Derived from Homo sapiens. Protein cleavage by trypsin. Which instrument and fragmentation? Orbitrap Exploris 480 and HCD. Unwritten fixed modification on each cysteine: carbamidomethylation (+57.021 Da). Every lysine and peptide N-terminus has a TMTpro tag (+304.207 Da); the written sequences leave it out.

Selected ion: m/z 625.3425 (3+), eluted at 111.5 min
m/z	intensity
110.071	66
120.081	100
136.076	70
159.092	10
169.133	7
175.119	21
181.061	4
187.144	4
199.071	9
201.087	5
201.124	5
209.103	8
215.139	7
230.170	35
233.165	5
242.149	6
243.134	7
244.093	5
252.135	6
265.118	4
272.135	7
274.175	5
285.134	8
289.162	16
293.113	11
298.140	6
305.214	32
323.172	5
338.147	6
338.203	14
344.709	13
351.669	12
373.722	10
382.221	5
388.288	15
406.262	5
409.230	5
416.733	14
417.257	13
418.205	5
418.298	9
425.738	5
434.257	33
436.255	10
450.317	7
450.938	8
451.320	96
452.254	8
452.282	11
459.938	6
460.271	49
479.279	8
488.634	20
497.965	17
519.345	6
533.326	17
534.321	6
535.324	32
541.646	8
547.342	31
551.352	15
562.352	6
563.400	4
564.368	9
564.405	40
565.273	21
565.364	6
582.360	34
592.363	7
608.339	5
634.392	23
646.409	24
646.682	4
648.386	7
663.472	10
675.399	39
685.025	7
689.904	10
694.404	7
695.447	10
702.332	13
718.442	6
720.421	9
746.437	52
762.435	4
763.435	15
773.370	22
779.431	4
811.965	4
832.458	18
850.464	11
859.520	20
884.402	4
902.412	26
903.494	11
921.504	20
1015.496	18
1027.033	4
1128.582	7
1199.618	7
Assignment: ELQALIEAHFENR
Certainty: 0.99
PTMs: only the fixed ones
Monoisotopic mass: 1873.0019 Da
Error: +2.0 ppm
Share of listed intensity explained: 37%
Bonds covered: 12 of 12
Protein: Troponin T, cardiac muscle (TNNT2, P45379)
Position in protein: 111-123
Taxon: Homo sapiens
Neutral mass: 1873.006 Da
Residues the ladder does not order: none
Assignments: y1 175.119 | y2 289.162 | y3 418.205 | y4 565.273 | y5 702.332 | y5²⁺ 351.669 | y6 773.370 | y7 902.412 | y8 1015.496 | y9 1128.582 | y10 1199.618 | b1 434.257 | b2 547.342 | b3 675.399 | b4 746.437 | b5 859.520 | y2-NH3 272.135 | y7-H2O 884.402 | a1 406.262 | a2 519.345 | a4 718.442 | int(EAH) 338.147 | imm. H 110.071 | imm. F 120.081 | tag ion 305.214